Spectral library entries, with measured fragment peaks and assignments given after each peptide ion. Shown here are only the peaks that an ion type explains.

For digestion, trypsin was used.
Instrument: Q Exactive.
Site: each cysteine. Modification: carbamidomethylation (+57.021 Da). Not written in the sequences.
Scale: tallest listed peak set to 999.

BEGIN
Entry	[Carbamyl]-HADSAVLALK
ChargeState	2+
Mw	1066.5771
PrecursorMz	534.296
      m/z    height Annotation
-----------------------------
 110.0715       999 immonium H
 129.1023       582    y1-H2O
 130.0864       450    y1-NH3
 131.0813        45 int(SA-CO)
 141.0659       256 int(SA-H2O)
 147.1128       789        y1
 153.0771       549        a1
 159.0766       205   int(SA)
 181.0721       388        b1
 187.0704       219   int(AD)
 252.1099        59        b2
 260.1965       379        y2
 331.2321       231        y3
 444.3194       245        y4
 507.1942        61    b5-H2O
 525.2056        58        b5
 525.7840       164 prec-NH3^2+
 624.2759       282        b6
 701.4590       205        y7
 737.3628       142        b7
 816.4837       223        y8
 887.5220       297        y9
END
ID confidence: 0.90

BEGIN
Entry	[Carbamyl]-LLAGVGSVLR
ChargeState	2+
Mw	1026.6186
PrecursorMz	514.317
      m/z    height Annotation
-----------------------------
 129.1022       465        a1
 157.0970       725        b1
 157.1334        37 int(LA-CO)
 175.1189       145        y1
 185.1284        43   int(LA)
 226.1176        20 int(VGS-H2O)
 242.1494        60  int(LAG)
 242.1857        51        a2
 244.1285        22  int(VGS)
 270.1808       582        b2
 271.1796        82    y2-NH3
 288.2032        34        y2
 313.2238        32        a3
 341.2178       189        b3
 370.2438        18    y3-NH3
 387.2700        26        y3
 398.2390       142        b4
 474.3027        83        y4
 531.3245       558        y5
 630.3924       181        y6
 669.4052        18    y7-H2O
 670.3928        36    y7-NH3
 687.4142       999        y7
 741.4302        25    y8-NH3
 758.4510       965        y8
 871.5355       278        y9
END
ID confidence: 0.90

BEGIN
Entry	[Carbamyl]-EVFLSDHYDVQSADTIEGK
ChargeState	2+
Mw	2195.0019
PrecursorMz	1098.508
      m/z    height Annotation
-----------------------------
 129.1018       372    y1-H2O
 147.1131       170        y1
 173.0550       328        b1
 204.1340       642        y2
 272.1242       999        b2
 315.1662       346    y3-H2O
 333.1762       549        y3
 419.1908       465        b3
 446.2555       161        y4
 547.3066       371        y5
 662.3320       140        y6
 820.4024       121        y8
1034.4612       115        b8
1047.5190       133       y10
1149.4738       357        b9
1162.5674       155       y11
1248.5579       172       b10
1376.6364       160       b11
1664.7075       120       y15
1665.7131       151 y15 isotope
END
ID confidence: 0.90